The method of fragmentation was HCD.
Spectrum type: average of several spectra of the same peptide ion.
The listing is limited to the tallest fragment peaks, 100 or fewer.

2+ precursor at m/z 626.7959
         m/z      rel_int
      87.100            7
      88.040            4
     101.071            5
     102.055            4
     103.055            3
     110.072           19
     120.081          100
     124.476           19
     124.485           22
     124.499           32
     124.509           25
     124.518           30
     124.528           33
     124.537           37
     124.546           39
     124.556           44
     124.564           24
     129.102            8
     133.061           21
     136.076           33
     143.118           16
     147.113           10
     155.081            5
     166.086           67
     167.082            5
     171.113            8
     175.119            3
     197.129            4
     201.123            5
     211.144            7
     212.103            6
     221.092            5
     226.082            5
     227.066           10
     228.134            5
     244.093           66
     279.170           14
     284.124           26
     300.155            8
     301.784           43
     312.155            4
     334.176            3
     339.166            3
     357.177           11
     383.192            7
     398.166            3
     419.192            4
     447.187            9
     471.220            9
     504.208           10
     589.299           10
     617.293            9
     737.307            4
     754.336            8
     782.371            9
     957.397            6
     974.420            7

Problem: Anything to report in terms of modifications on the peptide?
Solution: No reportable modification.

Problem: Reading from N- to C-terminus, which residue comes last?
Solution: Residue: phenylalanine (F).

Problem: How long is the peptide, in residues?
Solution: 11 residues in total.

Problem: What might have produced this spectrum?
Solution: DQLNPGEYGLF (confidence 0.99)

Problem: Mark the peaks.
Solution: 166.086 y1 +F; 279.170 y2 +L; 782.371 y7; 244.093 b2 +DQ; 357.177 b3 +L; 471.220 b4 +N; 754.336 b7 +PGE; 974.420 b9 +YG; 226.082 b2-H2O; 227.066 b2-NH3; 339.166 b3-H2O; 737.307 b7-NH3; 957.397 b9-NH3; 88.040 a1; 284.124 PGE internal; 334.176 YGL internal; 398.166 NPGE internal; 447.187 PGEY internal; 504.208 PGEYG internal; 617.293 PGEYGL internal; 101.071 imm Q; 102.055 imm E; 120.081 imm F; 136.076 imm Y

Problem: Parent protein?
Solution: Threonine synthase (thrC, P00934), residues 363 to 373.

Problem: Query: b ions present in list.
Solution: b2, b3, b4, b7 and b9.

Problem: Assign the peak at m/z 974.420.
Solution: m/z 974.420 is assigned as b9, that is, the first 9 residues (DQLNPGEYG), charge 1+.

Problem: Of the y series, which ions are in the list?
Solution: y1, y2 and y7.